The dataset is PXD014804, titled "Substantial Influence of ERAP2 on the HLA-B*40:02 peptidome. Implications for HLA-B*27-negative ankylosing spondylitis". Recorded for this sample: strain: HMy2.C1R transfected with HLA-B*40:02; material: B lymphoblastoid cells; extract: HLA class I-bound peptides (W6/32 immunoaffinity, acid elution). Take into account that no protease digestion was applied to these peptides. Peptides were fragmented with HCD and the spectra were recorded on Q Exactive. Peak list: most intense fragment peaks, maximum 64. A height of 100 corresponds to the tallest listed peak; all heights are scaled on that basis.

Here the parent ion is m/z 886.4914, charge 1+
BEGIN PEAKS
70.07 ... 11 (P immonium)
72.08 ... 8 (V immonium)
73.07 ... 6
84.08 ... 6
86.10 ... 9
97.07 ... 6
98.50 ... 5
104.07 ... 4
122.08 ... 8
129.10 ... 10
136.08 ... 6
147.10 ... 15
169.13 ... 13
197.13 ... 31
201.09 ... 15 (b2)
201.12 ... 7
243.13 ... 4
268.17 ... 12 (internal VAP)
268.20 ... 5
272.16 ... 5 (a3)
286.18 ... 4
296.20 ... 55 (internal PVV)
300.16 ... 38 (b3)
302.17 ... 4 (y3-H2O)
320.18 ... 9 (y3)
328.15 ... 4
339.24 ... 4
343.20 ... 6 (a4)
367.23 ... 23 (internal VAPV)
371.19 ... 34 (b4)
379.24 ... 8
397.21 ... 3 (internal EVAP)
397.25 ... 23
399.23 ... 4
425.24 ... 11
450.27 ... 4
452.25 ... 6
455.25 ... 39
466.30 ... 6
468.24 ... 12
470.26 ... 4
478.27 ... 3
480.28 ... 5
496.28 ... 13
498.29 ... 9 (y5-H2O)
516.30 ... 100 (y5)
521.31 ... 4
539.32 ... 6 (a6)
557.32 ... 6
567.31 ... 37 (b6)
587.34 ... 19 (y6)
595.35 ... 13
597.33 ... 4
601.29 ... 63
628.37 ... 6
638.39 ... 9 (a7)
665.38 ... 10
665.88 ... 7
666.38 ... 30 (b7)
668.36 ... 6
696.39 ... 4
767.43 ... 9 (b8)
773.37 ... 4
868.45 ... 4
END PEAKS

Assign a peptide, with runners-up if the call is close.
1. AEVAPVVTT (near certain)

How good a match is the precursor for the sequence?
Theoretical m/z = 886.4880, thus error = +3.8 ppm.

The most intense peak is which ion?
The peak at m/z 516.30 is assigned to y5, which represents the last 5 residues (PVVTT), charge 1+.

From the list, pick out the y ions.
y3, y5 and y6.

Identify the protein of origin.
Pyrroline-5-carboxylate reductase 3 (PYCR3, Q53H96), residues 86 to 94.